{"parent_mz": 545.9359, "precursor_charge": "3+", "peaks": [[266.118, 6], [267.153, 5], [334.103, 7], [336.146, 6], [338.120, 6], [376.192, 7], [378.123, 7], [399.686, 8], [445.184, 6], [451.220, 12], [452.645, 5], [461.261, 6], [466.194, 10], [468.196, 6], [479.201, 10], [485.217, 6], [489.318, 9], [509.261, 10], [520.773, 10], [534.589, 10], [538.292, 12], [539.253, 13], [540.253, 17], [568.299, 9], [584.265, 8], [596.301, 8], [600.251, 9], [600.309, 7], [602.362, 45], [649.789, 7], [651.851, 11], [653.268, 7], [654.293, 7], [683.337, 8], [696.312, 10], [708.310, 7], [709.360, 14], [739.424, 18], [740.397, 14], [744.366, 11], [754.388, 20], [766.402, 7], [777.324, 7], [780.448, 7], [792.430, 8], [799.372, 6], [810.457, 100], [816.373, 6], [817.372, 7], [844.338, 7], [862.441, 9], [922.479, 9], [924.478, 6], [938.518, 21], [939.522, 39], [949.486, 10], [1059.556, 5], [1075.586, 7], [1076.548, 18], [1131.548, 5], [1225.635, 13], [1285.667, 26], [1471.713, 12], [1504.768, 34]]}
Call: MSDLNHQAHNLLSR
Posterior probability: 0.99
Modified residues: none
Elemental formula: C67H110N24O22S
Mass error: -5.4 ppm
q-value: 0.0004
Precursor neutral mass: 1634.786 Da
Fragment ions: 602.362: y5, 739.424: y6 +H, 810.457: y7 +A, 938.518: y8 +Q, 1075.586: y9 +H, 538.292: y9²⁺, 651.851: y11²⁺ +LN, 709.360: y12²⁺ +D, 1504.768: y13 +S, 334.103: b3 +MSD, 1285.667: y11-NH3, 744.366: y13-NH3²⁺, 540.253: parent-NH3³⁺

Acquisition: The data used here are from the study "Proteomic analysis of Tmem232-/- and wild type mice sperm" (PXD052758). In terms of species, the sample is from Mus musculus. Recorded for this sample: material: sperm from caudal epididymis; time: 8 weeks old; multiplexed genotypes: Tmem232 knockout and wild type. The digestion used trypsin. Acquisition instrument: timsTOF Pro. The peak lists were processed by MaxQuant, which moves fragments of known charge to their 1+ m/z.